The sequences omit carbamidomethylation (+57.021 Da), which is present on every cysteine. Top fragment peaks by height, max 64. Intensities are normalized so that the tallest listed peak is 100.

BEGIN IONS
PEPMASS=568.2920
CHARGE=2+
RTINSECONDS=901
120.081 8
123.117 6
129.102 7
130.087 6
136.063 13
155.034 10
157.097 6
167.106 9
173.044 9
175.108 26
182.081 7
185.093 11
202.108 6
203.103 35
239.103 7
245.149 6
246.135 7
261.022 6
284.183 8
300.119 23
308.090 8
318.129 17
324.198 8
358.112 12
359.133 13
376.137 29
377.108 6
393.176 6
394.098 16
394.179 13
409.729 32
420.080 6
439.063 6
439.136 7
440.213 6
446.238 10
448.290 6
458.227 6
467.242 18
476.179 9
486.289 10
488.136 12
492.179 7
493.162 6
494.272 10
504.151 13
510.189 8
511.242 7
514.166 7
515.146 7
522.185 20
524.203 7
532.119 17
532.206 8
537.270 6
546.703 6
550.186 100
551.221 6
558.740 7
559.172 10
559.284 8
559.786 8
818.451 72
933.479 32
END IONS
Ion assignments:
175.108 a2
182.081 y1
185.093 b2-H2O
203.103 b2
239.103 y2
300.119 b3-H2O
318.129 b3
409.729 y7(2+)
440.213 int DPNI
467.242 y8(2+)
494.272 y4
559.284 parent-H2O(2+)
559.786 parent-H2O(2+) isotope
818.451 y7
933.479 y8
Peptide candidates: {"TTDPNIRVGY": "99%"}
Mods: none
Elemental formula: C49H78N14O17
Precursor error: +2.2 ppm
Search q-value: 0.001
Measured neutral mass: 1134.569 Da

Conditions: Sample: Homo sapiens. Recorded for this sample: strain: A375; material: melanoma cells; genotype: wild type; extract: MHC class I immunopeptides (mild acid elution); method: Orbitrap Astral, data dependent acquisition. No protease was added before measurement. Precursor fragmentation: HCD.